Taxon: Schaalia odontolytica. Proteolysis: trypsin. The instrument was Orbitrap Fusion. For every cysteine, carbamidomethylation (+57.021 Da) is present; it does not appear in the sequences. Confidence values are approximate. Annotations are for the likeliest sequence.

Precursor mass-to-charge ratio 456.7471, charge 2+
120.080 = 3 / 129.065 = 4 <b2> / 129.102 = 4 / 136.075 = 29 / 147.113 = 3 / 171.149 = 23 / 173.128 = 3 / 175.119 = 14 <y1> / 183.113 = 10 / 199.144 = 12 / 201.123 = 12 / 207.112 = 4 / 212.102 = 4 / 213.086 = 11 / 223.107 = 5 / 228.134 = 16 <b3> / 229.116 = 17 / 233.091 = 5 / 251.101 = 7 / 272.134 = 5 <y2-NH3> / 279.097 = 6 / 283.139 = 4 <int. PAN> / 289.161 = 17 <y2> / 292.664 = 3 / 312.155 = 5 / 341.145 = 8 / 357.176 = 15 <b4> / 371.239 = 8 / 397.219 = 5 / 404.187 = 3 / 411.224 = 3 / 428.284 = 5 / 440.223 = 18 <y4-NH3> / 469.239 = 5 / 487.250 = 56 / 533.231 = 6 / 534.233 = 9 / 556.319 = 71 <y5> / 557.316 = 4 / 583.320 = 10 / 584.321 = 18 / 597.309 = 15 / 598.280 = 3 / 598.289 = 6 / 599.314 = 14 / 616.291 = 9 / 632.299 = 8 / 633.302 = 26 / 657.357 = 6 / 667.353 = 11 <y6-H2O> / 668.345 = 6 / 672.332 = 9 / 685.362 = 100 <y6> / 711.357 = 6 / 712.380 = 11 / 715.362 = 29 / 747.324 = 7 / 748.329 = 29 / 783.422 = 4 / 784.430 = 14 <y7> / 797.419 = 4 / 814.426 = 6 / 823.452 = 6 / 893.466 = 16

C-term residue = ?
The residue is arginine (R).

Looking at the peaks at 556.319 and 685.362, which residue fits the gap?
For a gap of 129.043, the match is glutamate (E), with residue mass 129.043.

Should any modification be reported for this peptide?
Nope.

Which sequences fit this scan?
1) GAVEVPANR 98%

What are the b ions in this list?
b2, b3 and b4.

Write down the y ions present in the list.
y1, y2, y5, y6 and y7.